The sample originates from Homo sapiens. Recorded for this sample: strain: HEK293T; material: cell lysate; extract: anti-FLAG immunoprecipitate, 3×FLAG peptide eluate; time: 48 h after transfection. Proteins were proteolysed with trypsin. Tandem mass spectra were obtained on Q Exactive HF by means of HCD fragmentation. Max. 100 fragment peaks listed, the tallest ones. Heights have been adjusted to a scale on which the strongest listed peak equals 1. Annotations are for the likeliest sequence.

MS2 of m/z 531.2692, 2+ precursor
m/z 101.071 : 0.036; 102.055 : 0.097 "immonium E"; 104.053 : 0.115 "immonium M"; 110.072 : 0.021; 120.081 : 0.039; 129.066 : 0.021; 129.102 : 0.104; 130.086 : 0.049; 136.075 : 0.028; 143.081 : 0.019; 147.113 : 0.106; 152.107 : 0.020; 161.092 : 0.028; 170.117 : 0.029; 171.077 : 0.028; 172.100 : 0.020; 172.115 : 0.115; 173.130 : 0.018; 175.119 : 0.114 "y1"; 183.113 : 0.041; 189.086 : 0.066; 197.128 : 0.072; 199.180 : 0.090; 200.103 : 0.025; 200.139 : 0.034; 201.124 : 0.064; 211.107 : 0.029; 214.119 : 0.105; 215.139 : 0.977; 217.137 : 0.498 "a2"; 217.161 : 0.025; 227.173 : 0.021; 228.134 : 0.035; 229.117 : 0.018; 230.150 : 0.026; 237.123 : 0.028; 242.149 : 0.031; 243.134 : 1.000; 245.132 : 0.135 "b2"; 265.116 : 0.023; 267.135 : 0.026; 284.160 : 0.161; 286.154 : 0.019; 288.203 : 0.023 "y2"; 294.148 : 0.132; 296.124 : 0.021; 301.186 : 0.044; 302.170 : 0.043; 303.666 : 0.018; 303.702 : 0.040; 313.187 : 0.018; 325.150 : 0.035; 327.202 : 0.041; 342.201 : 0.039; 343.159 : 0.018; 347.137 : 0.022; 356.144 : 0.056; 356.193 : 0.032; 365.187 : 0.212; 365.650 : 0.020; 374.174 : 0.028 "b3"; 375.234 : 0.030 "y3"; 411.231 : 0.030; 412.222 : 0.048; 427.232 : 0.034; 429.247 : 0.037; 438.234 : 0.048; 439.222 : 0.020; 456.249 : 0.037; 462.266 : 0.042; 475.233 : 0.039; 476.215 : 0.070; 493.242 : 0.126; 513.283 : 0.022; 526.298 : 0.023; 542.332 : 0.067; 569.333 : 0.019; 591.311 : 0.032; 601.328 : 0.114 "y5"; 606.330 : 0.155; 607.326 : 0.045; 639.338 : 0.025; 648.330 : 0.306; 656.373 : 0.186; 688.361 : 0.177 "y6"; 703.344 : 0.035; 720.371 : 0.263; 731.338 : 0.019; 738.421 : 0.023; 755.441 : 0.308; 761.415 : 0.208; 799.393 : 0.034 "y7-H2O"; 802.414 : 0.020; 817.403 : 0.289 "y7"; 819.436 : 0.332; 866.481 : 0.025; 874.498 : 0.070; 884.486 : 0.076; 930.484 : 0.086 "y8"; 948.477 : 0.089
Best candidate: MLESPESLR (95%)
Calculated monoisotopic mass: 1060.5223 Da; Error: +1.5 ppm; Cleavages seen: 7 of 8; Residues the ladder does not order: P5-E6